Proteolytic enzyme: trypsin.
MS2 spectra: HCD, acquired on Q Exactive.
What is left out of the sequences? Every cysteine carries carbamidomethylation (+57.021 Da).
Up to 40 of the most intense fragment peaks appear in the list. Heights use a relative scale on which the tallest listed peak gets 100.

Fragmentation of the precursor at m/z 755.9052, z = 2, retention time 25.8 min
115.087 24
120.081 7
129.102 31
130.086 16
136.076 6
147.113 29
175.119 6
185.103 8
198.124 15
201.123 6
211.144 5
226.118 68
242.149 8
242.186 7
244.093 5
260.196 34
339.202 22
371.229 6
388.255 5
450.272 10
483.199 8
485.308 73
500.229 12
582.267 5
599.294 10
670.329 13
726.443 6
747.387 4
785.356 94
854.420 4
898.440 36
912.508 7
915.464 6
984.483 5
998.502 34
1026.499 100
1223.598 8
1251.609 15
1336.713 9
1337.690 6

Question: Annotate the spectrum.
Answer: 129.102 y1-H2O, 130.086 y1-NH3, 147.113 y1, 185.103 b1, 198.124 internal QP-CO, 226.118 internal QP, 242.149 internal LQ, 242.186 y2-H2O, 260.196 y2, 339.202 internal LQP, 371.229 y3-NH3, 388.255 y3, 483.199 b3-NH3, 485.308 y4, 500.229 b3, 582.267 b4-NH3, 599.294 b4, 670.329 b5, 726.443 y6, 747.387 precursor-NH3 2+, 785.356 b6, 898.440 b7, 912.508 y8, 998.502 a8, 1026.499 b8, 1251.609 b10

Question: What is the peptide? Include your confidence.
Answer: (fo)-RWEVADLQPQLK
Reliability: good, 90%